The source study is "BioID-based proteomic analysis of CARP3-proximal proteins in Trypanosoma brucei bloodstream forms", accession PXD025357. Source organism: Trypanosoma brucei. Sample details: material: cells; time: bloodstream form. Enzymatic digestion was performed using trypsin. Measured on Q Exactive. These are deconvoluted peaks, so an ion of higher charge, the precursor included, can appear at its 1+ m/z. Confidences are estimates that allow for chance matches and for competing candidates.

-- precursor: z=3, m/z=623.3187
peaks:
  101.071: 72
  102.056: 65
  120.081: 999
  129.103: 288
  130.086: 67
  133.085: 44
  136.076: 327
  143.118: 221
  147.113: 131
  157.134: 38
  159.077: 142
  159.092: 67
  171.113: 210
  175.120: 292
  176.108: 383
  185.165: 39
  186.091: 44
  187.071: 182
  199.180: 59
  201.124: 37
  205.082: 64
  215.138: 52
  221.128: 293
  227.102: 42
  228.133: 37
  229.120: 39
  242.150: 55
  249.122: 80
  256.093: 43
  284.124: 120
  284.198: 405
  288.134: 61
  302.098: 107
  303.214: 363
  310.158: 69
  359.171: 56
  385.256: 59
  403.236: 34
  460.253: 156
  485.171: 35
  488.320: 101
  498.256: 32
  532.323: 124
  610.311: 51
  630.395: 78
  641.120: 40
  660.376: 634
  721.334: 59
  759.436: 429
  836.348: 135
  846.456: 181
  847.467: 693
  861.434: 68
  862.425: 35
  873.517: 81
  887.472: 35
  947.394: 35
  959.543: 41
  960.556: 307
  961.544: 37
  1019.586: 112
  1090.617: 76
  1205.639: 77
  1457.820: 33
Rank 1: FTGEDLDAFLEIVDKR (0.99)
Mods: none; Elemental formula: C84H130N20O28; Calculated mass: 1866.9363 Da; Error: -1.1 ppm; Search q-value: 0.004; Protein's organism: Trypanosoma brucei; Precursor neutral mass: 1866.934 Da; Order not shown by the fragments: F1-T2, G3-L6, F9-L10, I12-D14
What each peak is:
175.120	y1
303.214	y2
630.395	y5
759.436	y6
1019.586	y8
1090.617	y9
1205.639	y10
249.122	b2
288.134	b3-H2O
221.128	a2
302.098	int GED
102.056	E immonium
120.081	F immonium